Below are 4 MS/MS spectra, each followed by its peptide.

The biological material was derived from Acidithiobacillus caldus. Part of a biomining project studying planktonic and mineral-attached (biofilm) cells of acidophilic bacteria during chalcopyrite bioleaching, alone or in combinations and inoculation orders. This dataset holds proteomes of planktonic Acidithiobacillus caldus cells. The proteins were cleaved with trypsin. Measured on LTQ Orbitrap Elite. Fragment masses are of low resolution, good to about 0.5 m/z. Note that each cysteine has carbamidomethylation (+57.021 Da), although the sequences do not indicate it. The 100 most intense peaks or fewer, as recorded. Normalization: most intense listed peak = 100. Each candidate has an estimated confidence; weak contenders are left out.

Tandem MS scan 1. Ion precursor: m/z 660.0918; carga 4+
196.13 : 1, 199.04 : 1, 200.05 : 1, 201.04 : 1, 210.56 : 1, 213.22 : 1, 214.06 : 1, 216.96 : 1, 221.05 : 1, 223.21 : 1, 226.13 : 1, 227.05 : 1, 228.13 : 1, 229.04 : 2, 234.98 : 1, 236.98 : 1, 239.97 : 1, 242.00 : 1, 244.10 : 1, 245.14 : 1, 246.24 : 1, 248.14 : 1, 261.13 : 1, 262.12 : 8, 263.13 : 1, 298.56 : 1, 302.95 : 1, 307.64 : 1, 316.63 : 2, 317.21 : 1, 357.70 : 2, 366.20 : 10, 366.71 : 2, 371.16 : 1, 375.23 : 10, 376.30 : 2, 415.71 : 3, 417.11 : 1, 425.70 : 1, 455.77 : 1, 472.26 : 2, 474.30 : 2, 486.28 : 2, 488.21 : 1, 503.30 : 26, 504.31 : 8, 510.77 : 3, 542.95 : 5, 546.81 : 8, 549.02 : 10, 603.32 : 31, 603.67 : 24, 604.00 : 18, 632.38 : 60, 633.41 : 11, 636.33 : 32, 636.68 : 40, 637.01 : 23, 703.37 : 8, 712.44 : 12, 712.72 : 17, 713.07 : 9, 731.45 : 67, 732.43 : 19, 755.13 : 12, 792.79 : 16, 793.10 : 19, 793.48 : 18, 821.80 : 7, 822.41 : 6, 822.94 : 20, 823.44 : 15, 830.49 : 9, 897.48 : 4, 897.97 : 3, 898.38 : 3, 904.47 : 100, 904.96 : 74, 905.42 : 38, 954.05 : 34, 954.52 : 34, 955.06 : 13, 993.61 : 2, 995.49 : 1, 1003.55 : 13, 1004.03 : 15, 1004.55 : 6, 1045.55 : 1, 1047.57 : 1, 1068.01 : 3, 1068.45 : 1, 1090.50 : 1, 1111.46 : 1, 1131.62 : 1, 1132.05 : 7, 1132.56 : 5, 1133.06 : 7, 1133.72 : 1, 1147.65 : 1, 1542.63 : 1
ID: LPELMDRPGHPSVSQYVVEQISR
Match confidence: fairly high, 85%
Other contenders: none
Molecular formula: C115H185N33O36S
Monoisotopic mass: 2636.3381 Da
Precursor mass error: +0.0 ppm
Annotation:
  262.12 y2
  375.23 y3
  503.30 y4
  632.38 y5
  731.45 y6
  366.20 y6^2
  830.49 y7
  993.61 y8
  822.94 b15^2
  549.02 b15^3
  904.47 b16^2
  603.32 b16^3
  954.05 b17^2
  636.68 b17^3
  1003.55 b18^2
  1068.01 b19^2
  712.72 b19^3
  1132.05 b20^2
  755.13 b20^3
  793.10 b21^3
  821.80 b22^3
  486.28 y4-NH3
  376.30 y3+i
  504.31 y4+i
  633.41 y5+i
  732.43 y6+i

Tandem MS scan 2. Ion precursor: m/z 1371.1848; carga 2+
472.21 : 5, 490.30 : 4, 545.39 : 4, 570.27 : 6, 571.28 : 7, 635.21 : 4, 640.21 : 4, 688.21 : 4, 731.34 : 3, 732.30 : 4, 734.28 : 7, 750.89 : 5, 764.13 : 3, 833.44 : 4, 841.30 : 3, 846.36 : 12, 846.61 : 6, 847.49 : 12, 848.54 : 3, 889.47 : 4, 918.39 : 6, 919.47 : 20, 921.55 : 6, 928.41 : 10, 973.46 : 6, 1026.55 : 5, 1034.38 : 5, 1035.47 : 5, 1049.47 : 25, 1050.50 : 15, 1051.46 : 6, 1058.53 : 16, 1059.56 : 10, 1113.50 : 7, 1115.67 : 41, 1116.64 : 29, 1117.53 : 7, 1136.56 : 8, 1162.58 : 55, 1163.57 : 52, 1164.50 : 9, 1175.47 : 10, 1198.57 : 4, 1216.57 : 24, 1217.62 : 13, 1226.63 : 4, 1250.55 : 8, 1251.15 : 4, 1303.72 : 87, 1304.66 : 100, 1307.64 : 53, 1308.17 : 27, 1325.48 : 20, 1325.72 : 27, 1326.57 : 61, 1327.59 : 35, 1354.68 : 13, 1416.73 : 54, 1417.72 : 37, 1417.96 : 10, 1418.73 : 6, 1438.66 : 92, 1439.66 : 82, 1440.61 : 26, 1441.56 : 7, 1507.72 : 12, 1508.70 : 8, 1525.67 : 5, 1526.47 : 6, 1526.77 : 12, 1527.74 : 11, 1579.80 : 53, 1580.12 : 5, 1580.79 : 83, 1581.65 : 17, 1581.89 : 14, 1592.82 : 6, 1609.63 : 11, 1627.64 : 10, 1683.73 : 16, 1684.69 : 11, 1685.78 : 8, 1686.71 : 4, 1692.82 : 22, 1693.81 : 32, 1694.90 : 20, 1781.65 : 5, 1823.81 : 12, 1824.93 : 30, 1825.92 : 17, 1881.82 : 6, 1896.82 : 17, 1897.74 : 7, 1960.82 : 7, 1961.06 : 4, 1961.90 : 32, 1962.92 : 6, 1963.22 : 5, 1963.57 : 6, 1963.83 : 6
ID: GAPTYYQHMLYISTGPDLYVLNPK
Match confidence: high, 99%
Other contenders: none
Molecular formula: C128H189N29O36S
Monoisotopic mass: 2740.3571 Da
Precursor mass error: -0.7 ppm
Annotation:
  570.27 y5
  846.36 y7
  1058.53 y9
  1115.67 y10
  1216.57 y11
  1303.72 y12
  1416.73 y13
  1579.80 y14
  1692.82 y15
  1961.06 y17
  490.30 b5
  918.39 b8
  1049.47 b9
  1162.58 b10
  1325.72 b11
  1438.66 b12
  1525.67 b13
  1683.73 b15
  1198.57 y11-H2O
  472.21 b5-H2O
  635.21 b6-H2O
  1507.72 b13-H2O
  1609.63 b14-NH3
  1307.64 b11-H2O or y22^2
  1050.50 b9+i
  1059.56 y9+i
  1116.64 y10+i
  1217.62 y11+i
  1417.72 y13+i
  1439.66 b12+i
  1684.69 b15+i

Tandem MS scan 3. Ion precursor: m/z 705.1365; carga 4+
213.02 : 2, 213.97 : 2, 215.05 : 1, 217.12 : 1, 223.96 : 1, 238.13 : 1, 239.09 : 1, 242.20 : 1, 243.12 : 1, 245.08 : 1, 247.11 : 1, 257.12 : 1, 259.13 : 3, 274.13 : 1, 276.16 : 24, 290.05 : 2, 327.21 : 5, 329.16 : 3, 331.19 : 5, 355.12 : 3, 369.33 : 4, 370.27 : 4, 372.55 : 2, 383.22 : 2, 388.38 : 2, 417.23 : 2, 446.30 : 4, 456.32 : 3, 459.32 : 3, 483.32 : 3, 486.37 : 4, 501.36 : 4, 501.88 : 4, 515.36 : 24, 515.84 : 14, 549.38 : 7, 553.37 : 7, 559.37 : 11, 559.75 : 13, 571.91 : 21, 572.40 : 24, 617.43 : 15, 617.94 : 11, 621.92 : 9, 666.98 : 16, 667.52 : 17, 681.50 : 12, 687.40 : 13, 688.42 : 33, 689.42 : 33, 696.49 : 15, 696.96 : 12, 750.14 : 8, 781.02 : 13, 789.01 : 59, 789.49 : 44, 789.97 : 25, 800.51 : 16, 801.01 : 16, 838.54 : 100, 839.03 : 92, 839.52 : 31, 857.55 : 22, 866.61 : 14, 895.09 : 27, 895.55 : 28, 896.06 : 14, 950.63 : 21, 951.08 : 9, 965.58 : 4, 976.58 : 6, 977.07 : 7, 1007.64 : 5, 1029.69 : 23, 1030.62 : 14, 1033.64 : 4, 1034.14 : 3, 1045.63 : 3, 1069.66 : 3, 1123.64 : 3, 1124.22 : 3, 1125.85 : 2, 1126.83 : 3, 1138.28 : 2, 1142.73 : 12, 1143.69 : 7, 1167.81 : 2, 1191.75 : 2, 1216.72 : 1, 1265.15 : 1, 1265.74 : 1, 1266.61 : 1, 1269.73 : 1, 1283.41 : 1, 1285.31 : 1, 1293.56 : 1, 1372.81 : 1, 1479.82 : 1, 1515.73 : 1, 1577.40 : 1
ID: VLGVQALANYIVDEVQDVYRLQGVR
Match confidence: high, 99%
Other contenders: none
Molecular formula: C126H205N35O38
Monoisotopic mass: 2816.5185 Da
Precursor mass error: -0.6 ppm
Annotation:
  331.19 y3
  459.32 y4
  572.40 y5
  446.30 y7^2
  617.43 y10^2
  666.98 y11^2
  789.01 y13^2
  838.54 y14^2
  559.75 y14^3
  895.09 y15^2
  976.58 y16^2
  1033.64 y17^2
  689.42 y17^3
  213.02 b2
  369.33 b4
  681.50 b7
  866.61 b9
  1029.69 b10
  515.36 b10^2
  1142.73 b11
  1045.63 b19^2
  1123.64 b20^2
  1030.62 b10+i
  1143.69 b11+i

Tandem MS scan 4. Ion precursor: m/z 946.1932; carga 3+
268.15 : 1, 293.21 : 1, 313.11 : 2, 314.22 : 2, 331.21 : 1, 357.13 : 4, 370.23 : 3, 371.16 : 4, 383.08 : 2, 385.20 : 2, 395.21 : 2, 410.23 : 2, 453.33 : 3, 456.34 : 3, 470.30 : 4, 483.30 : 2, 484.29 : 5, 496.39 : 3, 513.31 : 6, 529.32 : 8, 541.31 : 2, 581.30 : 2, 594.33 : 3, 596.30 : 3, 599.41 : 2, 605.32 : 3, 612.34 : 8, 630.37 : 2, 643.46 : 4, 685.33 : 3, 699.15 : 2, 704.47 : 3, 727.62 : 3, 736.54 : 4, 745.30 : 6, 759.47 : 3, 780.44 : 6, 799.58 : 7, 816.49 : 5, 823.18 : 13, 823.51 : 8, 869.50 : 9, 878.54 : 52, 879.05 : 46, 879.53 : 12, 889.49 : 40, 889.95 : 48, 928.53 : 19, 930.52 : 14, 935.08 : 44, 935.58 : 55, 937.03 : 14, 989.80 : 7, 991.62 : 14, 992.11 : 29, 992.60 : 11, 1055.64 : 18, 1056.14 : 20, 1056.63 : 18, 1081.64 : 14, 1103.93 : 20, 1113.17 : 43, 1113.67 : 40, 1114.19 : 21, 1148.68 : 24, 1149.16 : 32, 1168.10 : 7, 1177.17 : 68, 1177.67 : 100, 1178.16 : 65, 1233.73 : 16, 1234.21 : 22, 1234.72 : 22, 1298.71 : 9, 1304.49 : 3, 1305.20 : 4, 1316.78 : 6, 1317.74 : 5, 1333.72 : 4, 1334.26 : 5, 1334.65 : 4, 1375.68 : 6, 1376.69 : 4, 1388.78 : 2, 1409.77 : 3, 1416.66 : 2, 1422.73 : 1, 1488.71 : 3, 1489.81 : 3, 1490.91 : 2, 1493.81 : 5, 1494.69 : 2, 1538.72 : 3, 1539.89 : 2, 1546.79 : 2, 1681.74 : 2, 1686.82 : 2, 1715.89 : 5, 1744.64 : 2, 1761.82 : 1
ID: AVAELGADQILPEATLAAIREHHVAIK
Match confidence: high, 99%
Other contenders: none
Molecular formula: C126H210N36O38
Monoisotopic mass: 2835.5607 Da
Precursor mass error: -1.0 ppm
Annotation:
  331.21 y3
  704.47 y6
  878.54 y16^2
  935.08 y17^2
  991.62 y18^2
  1055.64 y19^2
  1113.17 y20^2
  1148.68 y21^2
  1177.17 y22^2
  1233.73 y23^2
  823.18 y23^3
  1298.71 y24^2
  1333.72 y25^2
  889.95 y25^3
  371.16 b4
  484.29 b5
  541.31 b6
  612.34 b7
  1081.64 b11
  816.49 y7-NH3
  869.50 y16-H2O^2
  594.33 b7-H2O
  823.51 b17-H2O^2
  513.31 a6